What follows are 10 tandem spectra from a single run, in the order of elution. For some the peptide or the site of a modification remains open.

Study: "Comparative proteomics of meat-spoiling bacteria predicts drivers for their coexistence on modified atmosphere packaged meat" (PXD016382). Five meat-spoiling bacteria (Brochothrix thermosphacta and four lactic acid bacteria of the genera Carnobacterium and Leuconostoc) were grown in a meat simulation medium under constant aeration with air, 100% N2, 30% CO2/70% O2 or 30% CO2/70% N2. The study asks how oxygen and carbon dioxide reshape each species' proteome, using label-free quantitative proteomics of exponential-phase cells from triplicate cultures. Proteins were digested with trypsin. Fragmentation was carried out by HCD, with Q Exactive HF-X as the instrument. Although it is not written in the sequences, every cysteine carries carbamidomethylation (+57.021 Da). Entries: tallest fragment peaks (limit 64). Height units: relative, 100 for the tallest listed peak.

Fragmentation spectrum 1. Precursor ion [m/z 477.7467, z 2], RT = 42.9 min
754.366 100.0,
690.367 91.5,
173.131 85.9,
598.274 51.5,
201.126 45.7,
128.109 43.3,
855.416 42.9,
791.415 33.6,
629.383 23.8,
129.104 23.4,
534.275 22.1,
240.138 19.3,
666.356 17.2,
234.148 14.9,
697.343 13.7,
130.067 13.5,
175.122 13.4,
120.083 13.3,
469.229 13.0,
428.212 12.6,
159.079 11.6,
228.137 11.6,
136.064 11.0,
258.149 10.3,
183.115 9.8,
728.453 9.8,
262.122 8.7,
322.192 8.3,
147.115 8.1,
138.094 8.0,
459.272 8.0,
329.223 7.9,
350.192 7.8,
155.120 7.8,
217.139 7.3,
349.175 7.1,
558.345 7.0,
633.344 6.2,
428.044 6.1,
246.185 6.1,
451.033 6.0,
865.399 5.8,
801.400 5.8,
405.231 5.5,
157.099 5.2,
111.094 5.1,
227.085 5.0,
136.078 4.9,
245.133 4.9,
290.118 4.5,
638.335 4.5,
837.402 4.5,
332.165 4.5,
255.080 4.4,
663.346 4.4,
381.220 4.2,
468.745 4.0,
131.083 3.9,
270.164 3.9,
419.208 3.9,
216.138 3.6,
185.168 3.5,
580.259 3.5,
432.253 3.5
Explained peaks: y1 at 175.122 | y2 at 322.192 | y3 at 469.229 | y4 at 598.274 | y5 at 697.343 | y5(2+) at 349.175 | y6 at 754.366 | y7 at 855.416 | y7(2+) at 428.212 | b2 at 201.126 | b3 at 258.149 | y3-CH4SO at 405.231 | y4-CH4SO at 534.275 | y4-H2O at 580.259 | y5-CH4SO at 633.344 | y6-CH4SO at 690.367 | y7-CH4SO at 791.415 | y7-H2O at 837.402 | y7-H2O(2+) at 419.208 | b2-H2O at 183.115 | b3-H2O at 240.138 | a2 at 173.131 | precursor-H2O(2+) at 468.745 | internal-GV-CO at 129.104 | internal-TG-CO at 131.083 | internal-GV at 157.099 | internal-TG at 159.079 | imm(F) at 120.083
Potential peptides:
- VTGVEM(ox)FR 99%
PTMs: oxidation on M6
Measured neutral mass: 953.479 Da
Cleavage: one end was not made by the enzyme

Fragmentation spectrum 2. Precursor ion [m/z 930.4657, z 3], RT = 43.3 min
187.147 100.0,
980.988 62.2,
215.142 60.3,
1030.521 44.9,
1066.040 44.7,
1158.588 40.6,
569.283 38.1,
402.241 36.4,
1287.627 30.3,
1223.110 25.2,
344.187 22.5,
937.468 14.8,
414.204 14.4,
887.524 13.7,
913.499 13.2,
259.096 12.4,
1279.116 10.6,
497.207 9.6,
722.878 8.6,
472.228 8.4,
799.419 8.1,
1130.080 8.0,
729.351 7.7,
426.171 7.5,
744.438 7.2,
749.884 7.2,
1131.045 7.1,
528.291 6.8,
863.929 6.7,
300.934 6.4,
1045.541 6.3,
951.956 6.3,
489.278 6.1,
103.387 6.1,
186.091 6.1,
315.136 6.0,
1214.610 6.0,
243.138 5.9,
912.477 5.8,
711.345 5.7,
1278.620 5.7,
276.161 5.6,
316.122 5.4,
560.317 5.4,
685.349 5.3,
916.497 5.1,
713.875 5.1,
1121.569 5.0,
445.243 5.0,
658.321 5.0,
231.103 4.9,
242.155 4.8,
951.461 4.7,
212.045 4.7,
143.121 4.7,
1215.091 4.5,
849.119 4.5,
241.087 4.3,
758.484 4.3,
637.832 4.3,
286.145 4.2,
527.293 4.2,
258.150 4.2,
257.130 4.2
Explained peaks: y2 at 276.161 | y4 at 489.278 | y5 at 560.317 | y13(2+) at 685.349 | y14(2+) at 749.884 | y15(2+) at 799.419 | y16(2+) at 863.929 | y17(2+) at 937.468 | y18(2+) at 980.988 | y19(2+) at 1030.521 | y20(2+) at 1066.040 | y21(2+) at 1130.080 | y22(2+) at 1158.588 | y23(2+) at 1223.110 | y24(2+) at 1287.627 | b2 at 215.142 | b3 at 344.187 | b6 at 658.321 | b7 at 729.351 | y2-H2O at 258.150 | y21-NH3(2+) at 1121.569 | y24-H2O(2+) at 1278.620 | y24-NH3(2+) at 1279.116 | b7-H2O at 711.345 | a2 at 187.147 | internal-GQ at 186.091 | internal-EE-CO at 231.103 | internal-EE-H2O at 241.087 | internal-LE at 243.138 | internal-GQA at 257.130 | internal-EE at 259.096 | internal-EGQ at 315.136 | internal-ANVE at 414.204
Potential peptides:
- TLEEGQAVSFEVEEGNRGPQAANVEK picked at isotope +1 90%
PTMs: none
Measured neutral mass: 2788.375 Da (M+1 peak)

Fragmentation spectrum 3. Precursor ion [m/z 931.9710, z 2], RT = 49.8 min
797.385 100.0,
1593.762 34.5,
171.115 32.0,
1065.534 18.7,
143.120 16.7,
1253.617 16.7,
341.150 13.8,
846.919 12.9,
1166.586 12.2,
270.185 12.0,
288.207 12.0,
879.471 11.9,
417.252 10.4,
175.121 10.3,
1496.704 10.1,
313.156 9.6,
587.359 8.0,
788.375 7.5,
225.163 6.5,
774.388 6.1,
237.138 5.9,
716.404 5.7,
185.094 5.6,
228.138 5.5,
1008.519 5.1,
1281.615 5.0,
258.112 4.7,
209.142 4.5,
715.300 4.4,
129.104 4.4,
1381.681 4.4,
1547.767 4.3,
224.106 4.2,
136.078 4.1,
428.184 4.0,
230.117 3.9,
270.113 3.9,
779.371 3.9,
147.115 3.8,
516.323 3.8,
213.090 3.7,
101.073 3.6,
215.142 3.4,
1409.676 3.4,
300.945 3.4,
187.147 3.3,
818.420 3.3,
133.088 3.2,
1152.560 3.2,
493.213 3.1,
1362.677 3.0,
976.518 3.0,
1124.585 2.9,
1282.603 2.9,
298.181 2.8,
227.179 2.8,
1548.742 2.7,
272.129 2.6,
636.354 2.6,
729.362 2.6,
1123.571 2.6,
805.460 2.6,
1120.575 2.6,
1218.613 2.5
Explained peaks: y1 at 175.121 | y2 at 288.207 | y3 at 417.252 | y4 at 516.323 | y5 at 587.359 | y6 at 716.404 | y7 at 879.471 | y8 at 1008.519 | y9 at 1065.534 | y10 at 1166.586 | y11 at 1253.617 | y13 at 1381.681 | y14 at 1496.704 | y15 at 1593.762 | y15(2+) at 797.385 | y16(2+) at 846.919 | b2 at 171.115 | b3 at 270.185 | y15-H2O(2+) at 788.375 | a2 at 143.120 | internal-PS(fo)-CO at 185.094 | internal-PS(fo) at 213.090 | internal-PS(fo)G at 270.113 | internal-PS(fo)GA at 341.150 | internal-PS(fo)GAS at 428.184 | imm(Y) at 136.078
Potential peptides:
- GIVPS(fo)GASTGEYEAVELR 75%
- GIVPSGAS(fo)TGEYEAVELR 15%
The peaks do not settle the modification site.
Source protein: Enolase (eno, A0A1D2K5L8)
Protein positions: 35-52
Measured neutral mass: 1861.927 Da

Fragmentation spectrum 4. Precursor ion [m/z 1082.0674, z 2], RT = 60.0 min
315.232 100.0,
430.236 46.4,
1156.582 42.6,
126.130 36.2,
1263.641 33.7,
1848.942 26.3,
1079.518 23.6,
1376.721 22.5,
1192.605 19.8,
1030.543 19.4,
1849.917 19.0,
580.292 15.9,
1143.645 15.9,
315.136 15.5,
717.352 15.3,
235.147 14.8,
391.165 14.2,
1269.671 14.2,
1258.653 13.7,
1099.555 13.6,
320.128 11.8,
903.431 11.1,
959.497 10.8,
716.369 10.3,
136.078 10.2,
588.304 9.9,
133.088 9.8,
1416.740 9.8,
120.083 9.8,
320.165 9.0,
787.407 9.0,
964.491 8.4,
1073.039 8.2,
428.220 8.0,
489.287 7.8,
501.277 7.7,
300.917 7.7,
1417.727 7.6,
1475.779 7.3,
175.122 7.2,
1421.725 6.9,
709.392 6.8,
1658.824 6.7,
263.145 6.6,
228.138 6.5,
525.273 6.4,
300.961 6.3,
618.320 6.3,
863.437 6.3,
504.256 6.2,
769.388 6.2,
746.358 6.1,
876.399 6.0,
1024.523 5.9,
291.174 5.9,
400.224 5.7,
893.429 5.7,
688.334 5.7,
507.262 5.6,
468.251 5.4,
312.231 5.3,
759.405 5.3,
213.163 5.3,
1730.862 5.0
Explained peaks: y4 at 430.236 | y5 at 501.277 | y6 at 588.304 | y8 at 716.369 | y9 at 863.437 | y10 at 964.491 | y11 at 1079.518 | y12 at 1192.605 | y13 at 1263.641 | y14 at 1376.721 | y15 at 1475.779 | y18 at 1730.862 | b2 at 263.145 | b3 at 320.165 | b7 at 688.334 | b8 at 787.407 | b8-H2O at 769.388 | a2 at 235.147 | imm(F) at 120.083 | imm(Y) at 136.078
Potential peptides:
- YVGLD(-h2o)GTVIAIDTFGASAPGEK 50%
- YVGLDGT(-h2o)VIAIDTFGASAPGEK 40%
The peaks do not settle the modification site.
Source protein: Transketolase (tkt, A0A1D2K664)
Protein positions: 623-644
Measured neutral mass: 2162.120 Da

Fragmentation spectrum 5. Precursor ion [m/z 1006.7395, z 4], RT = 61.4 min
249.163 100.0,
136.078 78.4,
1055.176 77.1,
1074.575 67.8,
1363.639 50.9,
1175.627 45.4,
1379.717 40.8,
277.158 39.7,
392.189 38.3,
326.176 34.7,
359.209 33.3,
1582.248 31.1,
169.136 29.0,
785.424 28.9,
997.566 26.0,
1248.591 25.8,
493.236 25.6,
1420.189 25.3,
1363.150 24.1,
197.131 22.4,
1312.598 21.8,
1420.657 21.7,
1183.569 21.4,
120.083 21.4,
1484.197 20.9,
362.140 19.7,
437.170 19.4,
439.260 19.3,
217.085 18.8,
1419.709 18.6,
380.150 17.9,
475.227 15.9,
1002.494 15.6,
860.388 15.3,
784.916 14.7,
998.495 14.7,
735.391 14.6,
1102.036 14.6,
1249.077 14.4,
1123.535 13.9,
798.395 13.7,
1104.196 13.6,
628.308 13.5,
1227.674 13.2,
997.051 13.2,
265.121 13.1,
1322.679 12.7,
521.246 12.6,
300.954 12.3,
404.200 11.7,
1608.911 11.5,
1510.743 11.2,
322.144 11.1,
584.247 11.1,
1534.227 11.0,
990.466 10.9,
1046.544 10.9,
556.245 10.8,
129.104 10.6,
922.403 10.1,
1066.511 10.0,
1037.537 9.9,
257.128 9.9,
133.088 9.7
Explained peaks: y4 at 521.246 | y18(2+) at 1066.511 | y19(2+) at 1102.036 | y20(2+) at 1183.569 | y22(2+) at 1312.598 | y23(2+) at 1363.150 | y25(2+) at 1484.197 | y27(2+) at 1582.248 | y27(3+) at 1055.176 | y28(3+) at 1104.196 | b2 at 277.158 | b3 at 392.189 | b4 at 493.236 | b7 at 860.388 | y1-H2O at 129.104 | b4-H2O at 475.227 | b13-H2O at 1510.743 | a2 at 249.163 | internal-TYG at 322.144 | internal-PVE at 326.176 | internal-YDT-H2O at 362.140 | internal-YDT at 380.150 | internal-DTYG at 437.170 | internal-PVEL at 439.260 | imm(F) at 120.083 | imm(Y) at 136.078
Potential peptides:
- LYDTYGFPVELTEEYAEDQGLKVDHEAFEIEMNK picked at isotope +1 90%
PTMs: none
Source protein: Alanine--tRNA ligase (alaS, A0A1D2KAI1)
Protein positions: 399-432
Measured neutral mass: 4022.929 Da (M+1 peak)

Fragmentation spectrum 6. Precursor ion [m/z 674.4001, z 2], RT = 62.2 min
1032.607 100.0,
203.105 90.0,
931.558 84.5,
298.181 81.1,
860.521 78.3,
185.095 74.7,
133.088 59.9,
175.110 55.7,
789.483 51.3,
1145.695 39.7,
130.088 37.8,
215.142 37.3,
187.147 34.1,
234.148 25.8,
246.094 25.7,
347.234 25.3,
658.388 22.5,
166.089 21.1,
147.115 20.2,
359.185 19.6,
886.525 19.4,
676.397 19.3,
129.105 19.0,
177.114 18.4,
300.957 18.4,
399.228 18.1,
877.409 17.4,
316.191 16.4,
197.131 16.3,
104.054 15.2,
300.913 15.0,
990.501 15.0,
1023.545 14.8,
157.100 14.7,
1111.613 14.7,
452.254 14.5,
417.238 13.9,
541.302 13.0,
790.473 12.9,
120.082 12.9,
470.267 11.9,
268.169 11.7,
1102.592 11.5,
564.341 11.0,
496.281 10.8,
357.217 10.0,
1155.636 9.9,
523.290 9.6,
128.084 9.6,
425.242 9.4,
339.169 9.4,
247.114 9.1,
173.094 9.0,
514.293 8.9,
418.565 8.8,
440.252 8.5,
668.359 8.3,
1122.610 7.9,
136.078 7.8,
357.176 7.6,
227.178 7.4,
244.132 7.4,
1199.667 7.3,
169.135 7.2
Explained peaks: y1 at 147.115 | y2 at 234.148 | y3 at 347.234 | y6 at 676.397 | y7 at 789.483 | y8 at 860.521 | y9 at 931.558 | y10 at 1032.607 | y11 at 1145.695 | b2 at 203.105 | b3 at 316.191 | b4 at 417.238 | y1-H2O at 129.105 | y1-NH3 at 130.088 | y6-H2O at 658.388 | y11-H2O(2+) at 564.341 | b2-H2O at 185.095 | b3-H2O at 298.181 | b4-H2O at 399.228 | b5-H2O at 470.267 | b6-H2O at 541.302 | a2 at 175.110 | internal-TA at 173.094 | internal-TL-CO at 187.147 | internal-TL-H2O at 197.131 | internal-TL at 215.142 | internal-TAA at 244.132 | internal-LTAA at 357.217
Potential peptides:
- TTLTAAIT(fo)TVLSK 45%
- TTLTAAITT(fo)VLSK 45%
The peaks do not settle the modification site.
Source protein: Elongation factor Tu (tuf, A0A1D2KGU1)
Protein positions: 26-38
Measured neutral mass: 1346.786 Da

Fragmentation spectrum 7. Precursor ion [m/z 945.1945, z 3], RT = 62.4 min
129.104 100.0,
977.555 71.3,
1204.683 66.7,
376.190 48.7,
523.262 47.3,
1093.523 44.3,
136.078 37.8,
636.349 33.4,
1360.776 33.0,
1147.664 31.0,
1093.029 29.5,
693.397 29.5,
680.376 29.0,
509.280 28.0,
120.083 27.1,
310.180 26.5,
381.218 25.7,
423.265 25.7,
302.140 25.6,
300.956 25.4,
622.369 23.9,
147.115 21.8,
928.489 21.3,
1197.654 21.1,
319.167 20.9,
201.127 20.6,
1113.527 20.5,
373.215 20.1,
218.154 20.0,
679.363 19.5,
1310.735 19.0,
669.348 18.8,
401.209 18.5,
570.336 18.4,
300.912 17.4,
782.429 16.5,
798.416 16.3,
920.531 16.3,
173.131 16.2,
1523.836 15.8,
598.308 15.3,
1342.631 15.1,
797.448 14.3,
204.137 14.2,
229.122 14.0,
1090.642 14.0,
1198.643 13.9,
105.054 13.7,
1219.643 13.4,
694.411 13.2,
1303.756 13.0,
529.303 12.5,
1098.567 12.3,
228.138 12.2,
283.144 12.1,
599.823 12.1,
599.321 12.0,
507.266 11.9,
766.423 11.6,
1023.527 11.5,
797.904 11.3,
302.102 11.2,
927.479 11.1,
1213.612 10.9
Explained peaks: y1 at 147.115 | y2 at 218.154 | y3 at 381.218 | y4 at 509.280 | y5 at 622.369 | y6 at 693.397 | y8 at 920.531 | y9 at 977.555 | y10 at 1090.642 | y11 at 1147.664 | y12 at 1204.683 | b3 at 302.140 | b4 at 401.209 | b5 at 529.303 | y1-H2O at 129.104 | y2-NH3 at 201.127 | a4 at 373.215 | internal-GIG at 228.138 | imm(Y) at 136.078
Potential peptides:
- VSDVKPGQ(deam)WIAIYGIGGLGNLAIQYAK picked at isotope +1 65%
- VSDVKPGQWIAIYGIGGLGNLAIQYAK picked at isotope +2 25%
A deamidated peptide is hard to tell from a heavier isotope of the unmodified one.
Source protein: Alcohol dehydrogenase (adhP, A0A2R7ZZ46)
Protein positions: 158-184
Measured neutral mass: 2832.562 Da (M+1 peak)

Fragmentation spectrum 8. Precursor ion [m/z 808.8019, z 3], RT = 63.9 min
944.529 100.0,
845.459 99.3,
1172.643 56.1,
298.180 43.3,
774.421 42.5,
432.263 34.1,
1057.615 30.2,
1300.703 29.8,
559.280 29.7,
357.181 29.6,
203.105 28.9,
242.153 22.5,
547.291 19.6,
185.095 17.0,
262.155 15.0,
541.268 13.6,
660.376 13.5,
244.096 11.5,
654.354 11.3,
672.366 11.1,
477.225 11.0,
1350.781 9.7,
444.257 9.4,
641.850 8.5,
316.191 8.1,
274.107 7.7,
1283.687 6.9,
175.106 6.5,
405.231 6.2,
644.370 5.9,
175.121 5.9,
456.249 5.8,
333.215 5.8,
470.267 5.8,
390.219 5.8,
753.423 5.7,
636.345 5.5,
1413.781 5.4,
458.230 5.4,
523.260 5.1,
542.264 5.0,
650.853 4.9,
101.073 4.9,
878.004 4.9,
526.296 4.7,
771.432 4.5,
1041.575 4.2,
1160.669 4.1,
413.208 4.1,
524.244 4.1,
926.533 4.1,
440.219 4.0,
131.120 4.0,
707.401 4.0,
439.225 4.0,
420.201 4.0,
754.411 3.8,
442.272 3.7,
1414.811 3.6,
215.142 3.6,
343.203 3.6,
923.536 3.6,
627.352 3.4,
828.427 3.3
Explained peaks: y1 at 175.121 | y9 at 1041.575 | y12 at 1350.781 | y16(2+) at 878.004 | b3 at 274.107 | y22-NH3(2+) at 1160.669
Potential peptides:
- SGELGILPGHIPLVS(fo)PVDIDIVR 40%
Measured neutral mass: 2423.384 Da

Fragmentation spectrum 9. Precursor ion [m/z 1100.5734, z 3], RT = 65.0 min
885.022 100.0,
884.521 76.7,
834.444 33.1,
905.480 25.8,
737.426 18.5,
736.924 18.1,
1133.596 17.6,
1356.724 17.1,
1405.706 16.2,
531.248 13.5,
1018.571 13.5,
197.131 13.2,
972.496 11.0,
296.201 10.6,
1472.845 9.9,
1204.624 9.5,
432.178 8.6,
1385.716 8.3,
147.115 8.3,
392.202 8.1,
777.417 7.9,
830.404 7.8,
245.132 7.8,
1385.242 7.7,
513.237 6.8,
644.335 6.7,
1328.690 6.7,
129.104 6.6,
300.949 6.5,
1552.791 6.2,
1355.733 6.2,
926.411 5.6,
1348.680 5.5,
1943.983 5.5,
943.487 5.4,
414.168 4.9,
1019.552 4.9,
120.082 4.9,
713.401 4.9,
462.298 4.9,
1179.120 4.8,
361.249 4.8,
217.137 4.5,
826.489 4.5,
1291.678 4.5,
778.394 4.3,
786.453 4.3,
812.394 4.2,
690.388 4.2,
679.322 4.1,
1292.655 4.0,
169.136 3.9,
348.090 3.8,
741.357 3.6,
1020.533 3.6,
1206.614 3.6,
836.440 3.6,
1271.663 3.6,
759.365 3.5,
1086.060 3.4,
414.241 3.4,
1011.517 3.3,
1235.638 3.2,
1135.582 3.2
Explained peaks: y1 at 147.115 | y3 at 361.249 | y4 at 462.298 | y6 at 690.388 | y7 at 777.417 | y8 at 834.444 | y9 at 905.480 | y10 at 1018.571 | y11 at 1133.596 | y12 at 1204.624 | y13 at 1291.678 | y14 at 1348.680 | y15 at 1405.706 | y16 at 1552.791 | y19 at 1943.983 | y19(2+) at 972.496 | y21(2+) at 1086.060 | y23(2+) at 1179.120 | y24(2+) at 1235.638 | y26(2+) at 1328.690 | y27(2+) at 1385.242 | b5 at 432.178 | b6 at 531.248 | b7 at 644.335 | b8 at 759.365 | b9 at 830.404 | b10 at 943.487 | b14 at 1356.724 | y1-H2O at 129.104 | b5-H2O at 414.168 | b6-H2O at 513.237 | b8-H2O at 741.357 | b9-H2O at 812.394 | internal-VP-CO at 169.136 | internal-VP at 197.131 | internal-PF-CO at 217.137 | internal-PF at 245.132 | internal-PFF at 392.202 | internal-ADKV at 414.241 | imm(F) at 120.082
Potential peptides:
- ASSGEVIN(deam)AIADKVPFFFGGSADLAGSNNTTIK 98%
PTMs: deamidation on N8
Source protein: Transketolase (tkt, A0A1D2K664)
Protein positions: 357-389
Measured neutral mass: 3298.698 Da

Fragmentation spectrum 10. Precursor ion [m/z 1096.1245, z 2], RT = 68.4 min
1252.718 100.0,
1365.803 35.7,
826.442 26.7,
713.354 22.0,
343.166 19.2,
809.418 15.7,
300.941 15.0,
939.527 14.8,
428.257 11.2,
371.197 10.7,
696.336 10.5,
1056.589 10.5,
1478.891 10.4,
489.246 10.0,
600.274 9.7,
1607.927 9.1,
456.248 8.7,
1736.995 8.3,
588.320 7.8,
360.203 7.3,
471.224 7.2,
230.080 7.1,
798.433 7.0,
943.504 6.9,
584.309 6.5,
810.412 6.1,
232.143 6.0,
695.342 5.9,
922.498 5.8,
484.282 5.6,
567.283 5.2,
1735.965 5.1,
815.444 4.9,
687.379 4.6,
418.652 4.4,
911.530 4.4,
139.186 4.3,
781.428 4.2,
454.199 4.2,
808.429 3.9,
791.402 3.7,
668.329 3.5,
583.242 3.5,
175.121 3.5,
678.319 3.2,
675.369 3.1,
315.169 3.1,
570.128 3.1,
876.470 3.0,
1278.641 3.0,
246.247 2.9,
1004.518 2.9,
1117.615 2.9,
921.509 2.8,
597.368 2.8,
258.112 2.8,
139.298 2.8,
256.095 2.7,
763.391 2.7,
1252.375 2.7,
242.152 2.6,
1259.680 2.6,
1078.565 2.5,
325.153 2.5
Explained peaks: y1 at 175.121 | y2 at 232.143 | y3 at 360.203 | y4 at 489.246 | y5 at 588.320 | y6 at 687.379 | y7 at 815.444 | y8 at 943.504 | y9 at 1056.589 | y11 at 1252.718 | y12 at 1365.803 | y13 at 1478.891 | y14 at 1607.927 | y15 at 1735.965 | b3 at 343.166 | b4 at 456.248 | b5 at 584.309 | b6 at 713.354 | b7 at 826.442 | b8 at 939.527 | b3-H2O at 325.153 | b5-NH3 at 567.283 | b6-H2O at 695.342 | b6-NH3 at 696.336 | b7-H2O at 808.429 | b7-NH3 at 809.418 | b8-H2O at 921.509 | b8-NH3 at 922.498 | a3 at 315.169 | a4 at 428.257 | a8 at 911.530 | internal-N(deam)N at 230.080 | internal-IQ at 242.152 | internal-QE at 258.112 | internal-IQE at 371.197 | internal-N(deam)NIQ at 471.224 | internal-IQEI at 484.282
Potential peptides:
- IN(deam)NIQEILPVLQQVVEQGR 60%
- INN(deam)IQEILPVLQQVVEQGR 35%
The peaks do not settle the modification site.
Measured neutral mass: 2190.234 Da